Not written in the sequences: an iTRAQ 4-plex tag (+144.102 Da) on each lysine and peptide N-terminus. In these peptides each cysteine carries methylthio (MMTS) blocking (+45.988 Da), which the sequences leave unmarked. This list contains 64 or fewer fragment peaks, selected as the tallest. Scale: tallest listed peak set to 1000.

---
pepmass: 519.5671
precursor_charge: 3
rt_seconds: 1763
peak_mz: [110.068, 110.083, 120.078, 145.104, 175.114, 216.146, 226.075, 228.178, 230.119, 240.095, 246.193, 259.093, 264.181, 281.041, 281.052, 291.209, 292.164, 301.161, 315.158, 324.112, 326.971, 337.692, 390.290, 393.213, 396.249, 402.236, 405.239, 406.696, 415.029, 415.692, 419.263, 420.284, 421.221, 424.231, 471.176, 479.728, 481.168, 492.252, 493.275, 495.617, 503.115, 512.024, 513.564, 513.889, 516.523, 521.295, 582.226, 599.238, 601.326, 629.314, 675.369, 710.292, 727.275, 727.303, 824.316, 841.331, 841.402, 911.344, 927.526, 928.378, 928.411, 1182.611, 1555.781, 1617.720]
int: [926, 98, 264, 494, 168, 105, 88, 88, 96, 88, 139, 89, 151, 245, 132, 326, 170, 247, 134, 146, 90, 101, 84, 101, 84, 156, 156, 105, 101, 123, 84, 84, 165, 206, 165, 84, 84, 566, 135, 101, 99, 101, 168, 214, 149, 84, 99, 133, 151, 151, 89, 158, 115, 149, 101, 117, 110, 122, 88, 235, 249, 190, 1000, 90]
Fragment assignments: 324.11 y2 +CR, 471.18 y3 +F, 599.24 y4 +Q, 727.30 y5 +Q, 841.33 y6 +N, 928.38 y7 +S, 421.22 b2 +FE, 492.25 b3 +A, 629.31 b4 +H, 315.16 b4^2, 415.69 b6^2 +SN, 479.73 b7^2 +Q, 582.23 y4-NH3, 824.32 y6-NH3, 911.34 y7-NH3, 406.70 b6-H2O^2, 264.18 a1, 513.56 precursor-H2O^3, 513.89 precursor-NH3^3, 110.07 imm H, 120.08 imm F
Candidate: FEAHSNQQFCR - secure
Theoretical neutral mass: 1555.6782 Da | Error: +0.8 ppm | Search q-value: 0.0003 | Precursor neutral mass: 1555.679 Da

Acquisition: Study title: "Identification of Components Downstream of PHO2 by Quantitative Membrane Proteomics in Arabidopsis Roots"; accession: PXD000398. The analysed material came from Arabidopsis thaliana. Conditions of this sample: material: root; fraction: SCX fraction 48. Protein digestion was performed with trypsin. For these measurements the instrument was TripleTOF 5600.